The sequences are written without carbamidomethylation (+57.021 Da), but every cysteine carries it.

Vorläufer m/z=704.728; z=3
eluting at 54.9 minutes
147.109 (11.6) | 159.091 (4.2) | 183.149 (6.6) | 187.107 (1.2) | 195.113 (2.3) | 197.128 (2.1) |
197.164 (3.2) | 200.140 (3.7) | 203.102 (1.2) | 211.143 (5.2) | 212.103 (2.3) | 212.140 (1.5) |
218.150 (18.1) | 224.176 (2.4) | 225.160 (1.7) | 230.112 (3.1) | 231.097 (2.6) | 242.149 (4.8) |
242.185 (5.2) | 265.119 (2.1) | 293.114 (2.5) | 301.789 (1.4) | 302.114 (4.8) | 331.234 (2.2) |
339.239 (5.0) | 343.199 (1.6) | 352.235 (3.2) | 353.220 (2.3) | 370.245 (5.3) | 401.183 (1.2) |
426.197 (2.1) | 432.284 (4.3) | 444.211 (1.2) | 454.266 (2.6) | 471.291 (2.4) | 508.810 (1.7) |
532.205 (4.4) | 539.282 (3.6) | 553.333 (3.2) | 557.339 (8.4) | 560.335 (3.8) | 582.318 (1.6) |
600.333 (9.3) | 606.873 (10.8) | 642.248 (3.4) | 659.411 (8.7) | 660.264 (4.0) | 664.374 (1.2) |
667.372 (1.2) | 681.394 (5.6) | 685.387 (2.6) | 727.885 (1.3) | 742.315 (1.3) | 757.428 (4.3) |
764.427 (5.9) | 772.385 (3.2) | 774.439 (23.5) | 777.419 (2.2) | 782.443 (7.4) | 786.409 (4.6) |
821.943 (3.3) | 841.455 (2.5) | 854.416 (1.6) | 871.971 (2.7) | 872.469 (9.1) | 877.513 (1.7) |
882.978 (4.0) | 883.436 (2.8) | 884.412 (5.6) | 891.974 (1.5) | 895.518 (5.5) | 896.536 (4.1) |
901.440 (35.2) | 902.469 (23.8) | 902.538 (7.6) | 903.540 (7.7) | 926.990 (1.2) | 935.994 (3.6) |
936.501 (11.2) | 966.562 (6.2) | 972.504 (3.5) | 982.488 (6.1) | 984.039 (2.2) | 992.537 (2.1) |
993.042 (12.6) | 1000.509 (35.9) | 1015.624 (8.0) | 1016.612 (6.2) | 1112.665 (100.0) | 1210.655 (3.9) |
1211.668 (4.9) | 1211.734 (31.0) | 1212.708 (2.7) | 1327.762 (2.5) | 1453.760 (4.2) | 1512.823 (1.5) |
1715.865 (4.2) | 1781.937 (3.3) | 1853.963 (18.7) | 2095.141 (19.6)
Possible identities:
  KLQTEWDVPLKDVQTIAK, 0.99
Modified residues: none
Elemental formula: C96H158N24O29
Share of listed intensity explained: 68%
Bond coverage: 16 of 17
Source protein: Vacuolar protein sorting-associated protein (SMACR_09548, A0A8S8ZY54)
Residues the ladder does not order: A17-K18
Identified fragments:
- 218.150: y2
- 331.234: y3
- 432.284: y4
- 560.335: y5
- 659.411: y6
- 774.439: y7
- 902.538: y8
- 1015.624: y9
- 1112.665: y10
- 1211.734: y11
- 1512.823: y13
- 871.971: y15²⁺
- 935.994: y16²⁺
- 992.537: y17²⁺
- 242.185: b2
- 370.245: b3
- 471.291: b4
- 600.333: b5
- 786.409: b6
- 901.440: b7
- 1000.509: b8
- 1210.655: b10
- 1453.760: b12
- 1781.937: b15
- 200.140: y2-H2O
- 1853.963: y16-NH3
- 926.990: y16-H2O²⁺
- 984.039: y17-NH3²⁺
- 224.176: b2-H2O
- 225.160: b2-NH3
- 352.235: b3-H2O
- 353.220: b3-NH3
- 454.266: b4-NH3
- 582.318: b5-H2O
- 883.436: b7-H2O
- 884.412: b7-NH3
- 982.488: b8-H2O
- 882.978: b15-NH3²⁺
- 183.149: internal PL-CO
- 197.128: internal VP
- 203.102: internal TE-CO
- 211.143: internal PL
- 212.103: internal QT-H2O
- 230.112: internal QT
- 231.097: internal TE
- 242.149: internal LQ
- 302.114: internal WD
- 339.239: internal PLK
- 343.199: internal LQT
- 401.183: internal WDV
- 444.211: internal DVQT
- 532.205: internal TEWD
- 553.333: internal PLKDV
- 681.394: internal PLKDVQ
- 159.091: immonium W
- 903.540: y8 iso1
- 1211.668: b10 iso1

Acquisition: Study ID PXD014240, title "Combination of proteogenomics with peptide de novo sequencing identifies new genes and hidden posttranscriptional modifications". The sample is from Sordaria macrospora. Sample details: strain: R19027 (wild type); genotype: wild type; genome: PRJNA391581; material: mycelium; time: 7 days; medium: BMM liquid medium; method: trypsin digestion, pH 8. Protein digestion was performed with trypsin.